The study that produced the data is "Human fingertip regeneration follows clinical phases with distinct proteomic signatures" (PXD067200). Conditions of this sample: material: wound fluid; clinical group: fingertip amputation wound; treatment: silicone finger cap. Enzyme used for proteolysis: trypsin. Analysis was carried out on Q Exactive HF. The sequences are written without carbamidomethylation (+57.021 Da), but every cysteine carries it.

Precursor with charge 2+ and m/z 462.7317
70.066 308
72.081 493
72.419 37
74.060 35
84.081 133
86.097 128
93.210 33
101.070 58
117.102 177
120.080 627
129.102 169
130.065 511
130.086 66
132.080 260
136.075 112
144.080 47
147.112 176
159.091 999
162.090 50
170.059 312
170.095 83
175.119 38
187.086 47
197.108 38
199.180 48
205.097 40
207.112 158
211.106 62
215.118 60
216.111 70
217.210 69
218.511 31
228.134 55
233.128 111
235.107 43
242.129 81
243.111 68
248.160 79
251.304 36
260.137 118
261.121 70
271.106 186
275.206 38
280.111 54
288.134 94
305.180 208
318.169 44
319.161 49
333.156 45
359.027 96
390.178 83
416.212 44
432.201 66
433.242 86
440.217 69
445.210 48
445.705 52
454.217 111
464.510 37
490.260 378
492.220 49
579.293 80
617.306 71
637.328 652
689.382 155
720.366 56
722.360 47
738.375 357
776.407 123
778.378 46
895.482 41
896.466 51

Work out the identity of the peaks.
y1 147.112, y2 248.160, y3 305.180, y4 433.242, y5 490.260, y6 637.328, y7 738.375, b2 288.134, b4 492.220, y1-H2O 129.102, y1-NH3 130.086, y4-NH3 416.212, y7-H2O 720.366, a2 260.137, parent-NH3++ 454.217, int FG 205.097, int FGQ 333.156, int FGQG 390.178, T immonium 74.060, K-NH3 immonium 84.081, Q immonium 101.070, F immonium 120.080, W immonium 159.091

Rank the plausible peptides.
WTFGQGTK (secure)

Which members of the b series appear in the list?
b2 and b4.